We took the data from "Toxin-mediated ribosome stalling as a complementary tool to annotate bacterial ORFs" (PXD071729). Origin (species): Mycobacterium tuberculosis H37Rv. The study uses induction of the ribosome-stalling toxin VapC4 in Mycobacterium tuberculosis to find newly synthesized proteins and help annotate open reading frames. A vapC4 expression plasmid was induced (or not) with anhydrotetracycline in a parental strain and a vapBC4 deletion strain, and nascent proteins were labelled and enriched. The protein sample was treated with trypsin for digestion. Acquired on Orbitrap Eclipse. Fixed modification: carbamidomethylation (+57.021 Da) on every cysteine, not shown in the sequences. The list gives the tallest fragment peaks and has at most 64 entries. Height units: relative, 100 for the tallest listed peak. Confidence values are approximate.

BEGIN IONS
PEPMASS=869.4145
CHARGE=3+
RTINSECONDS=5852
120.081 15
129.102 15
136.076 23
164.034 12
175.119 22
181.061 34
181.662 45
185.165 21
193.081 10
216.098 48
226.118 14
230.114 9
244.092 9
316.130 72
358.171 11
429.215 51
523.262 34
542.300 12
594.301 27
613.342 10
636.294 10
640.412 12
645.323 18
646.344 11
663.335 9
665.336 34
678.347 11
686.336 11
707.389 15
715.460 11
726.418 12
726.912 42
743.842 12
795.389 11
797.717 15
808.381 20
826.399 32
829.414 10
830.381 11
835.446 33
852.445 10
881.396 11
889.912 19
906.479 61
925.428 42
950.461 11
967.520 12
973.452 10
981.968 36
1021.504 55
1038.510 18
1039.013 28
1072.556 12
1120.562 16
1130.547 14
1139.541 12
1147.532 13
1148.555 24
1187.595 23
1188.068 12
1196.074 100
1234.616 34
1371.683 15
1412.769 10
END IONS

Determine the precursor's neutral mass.
With 1.00728 as the proton mass, (m/z − 1.00728) × 3 = 2605.222 Da.

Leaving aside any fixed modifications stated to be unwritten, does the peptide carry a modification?
Yes, as follows: dioxidation on W4.

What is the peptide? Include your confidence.
#1 SQPW(diox)ILAYEDHNVDAGLAAGFSGR (0.90)

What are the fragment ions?
120.081 -> imm(F), 136.076 -> imm(Y), 175.119 -> y1, 216.098 -> b2, 226.118 -> int(QP), 244.092 -> int(DAG), 316.130 -> int(PW(diox)), 429.215 -> int(PW(diox)I), 523.262 -> y5, 542.300 -> int(PW(diox)IL), 594.301 -> y6, 665.336 -> y7, 686.336 -> y14^2, 743.842 -> b12^2, 797.717 -> y22^3, 808.381 -> y16^2, 835.446 -> y9, 881.396 -> y17-17^2, 889.912 -> y17^2, 906.479 -> y10, 925.428 -> y18^2, 973.452 -> y19-17^2, 981.968 -> y19^2, 1021.504 -> y11, 1038.510 -> y20^2, 1039.013 -> y20^2 isotope, 1120.562 -> y12, 1147.532 -> y21^2, 1188.068 -> b22^2, 1196.074 -> y22^2, 1234.616 -> y13, 1371.683 -> y14